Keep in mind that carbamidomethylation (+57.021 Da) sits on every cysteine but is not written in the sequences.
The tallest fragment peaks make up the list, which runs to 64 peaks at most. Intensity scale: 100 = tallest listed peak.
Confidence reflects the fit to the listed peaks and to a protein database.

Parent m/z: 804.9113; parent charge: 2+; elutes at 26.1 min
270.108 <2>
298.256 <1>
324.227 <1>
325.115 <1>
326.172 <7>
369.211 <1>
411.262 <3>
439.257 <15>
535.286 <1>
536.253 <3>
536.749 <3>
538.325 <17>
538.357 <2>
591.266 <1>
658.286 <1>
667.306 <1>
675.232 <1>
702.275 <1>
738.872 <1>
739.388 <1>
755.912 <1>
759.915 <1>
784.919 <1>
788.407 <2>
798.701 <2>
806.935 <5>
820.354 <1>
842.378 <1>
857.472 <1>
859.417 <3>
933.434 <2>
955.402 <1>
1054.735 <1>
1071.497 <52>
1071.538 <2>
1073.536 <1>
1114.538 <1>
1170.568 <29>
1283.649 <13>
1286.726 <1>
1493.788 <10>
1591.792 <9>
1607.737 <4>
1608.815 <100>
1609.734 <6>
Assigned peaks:
1073.536: y9
1170.568: y10
1283.649: y11
1493.788: y13
326.172: b3
439.257: b4
411.262: a4
1608.815: p
324.227: int PLL
369.211: int TLGP
Peptide: DPLLPPSWTLGPCR
How sure: high
Next best: -
Molecular formula: C73H113N19O20S
Theoretical neutral mass: 1607.8130 Da
Precursor mass error: -3.1 ppm
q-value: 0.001
Source protein: Zinc finger CCCH-type containing 12A (LOC116043123, A0A8D0AMQ1)
Protein positions: 84-97
Order not fixed by the main ion series: P2-L3, P6-R14

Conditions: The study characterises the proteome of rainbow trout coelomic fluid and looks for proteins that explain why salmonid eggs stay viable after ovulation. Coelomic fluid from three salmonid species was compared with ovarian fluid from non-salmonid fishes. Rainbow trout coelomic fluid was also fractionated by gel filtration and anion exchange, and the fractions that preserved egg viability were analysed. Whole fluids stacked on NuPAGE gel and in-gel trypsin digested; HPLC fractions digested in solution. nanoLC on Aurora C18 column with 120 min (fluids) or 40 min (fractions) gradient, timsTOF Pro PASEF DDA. Sample details: organism: Oncorhynchus mykiss. Protease: trypsin. Instrument | timsTOF Pro.